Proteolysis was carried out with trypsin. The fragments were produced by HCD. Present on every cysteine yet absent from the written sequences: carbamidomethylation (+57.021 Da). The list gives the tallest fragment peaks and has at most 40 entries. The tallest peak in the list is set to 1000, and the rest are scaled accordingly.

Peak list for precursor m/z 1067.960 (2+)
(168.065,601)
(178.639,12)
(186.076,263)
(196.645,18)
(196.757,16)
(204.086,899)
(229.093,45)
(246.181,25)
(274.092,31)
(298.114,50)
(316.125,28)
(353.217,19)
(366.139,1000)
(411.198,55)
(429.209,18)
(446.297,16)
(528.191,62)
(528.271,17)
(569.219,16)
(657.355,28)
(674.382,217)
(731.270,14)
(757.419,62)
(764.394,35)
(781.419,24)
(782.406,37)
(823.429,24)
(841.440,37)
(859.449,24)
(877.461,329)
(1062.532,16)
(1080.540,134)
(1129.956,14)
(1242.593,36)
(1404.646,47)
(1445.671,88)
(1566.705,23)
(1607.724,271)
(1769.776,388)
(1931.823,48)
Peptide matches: {"GGN[Glycan:HexNAc4Hex4]LSVK": "90%"}
Chemical formula: C84H143N13O50
Calculated mass: 2133.9047 Da
Matched intensity: 74%
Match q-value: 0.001
Measured neutral mass: 2133.905 Da
Assignments: HexNAc-2H2O oxonium (168.07); HexNAc-H2O oxonium (186.08); HexNAc oxonium (204.09); b3 (229.09); y2 (246.18); HexHexNAc oxonium (366.14); b5-H2O (411.20); b5 (429.21); y4 (446.30); Hex2HexNAc oxonium (528.19); b6 (528.27); Y0 (674.38); Y1 (877.46); Y2 (1080.54); Y3 (1242.59); Y4 (1404.65); Y5 (1566.71)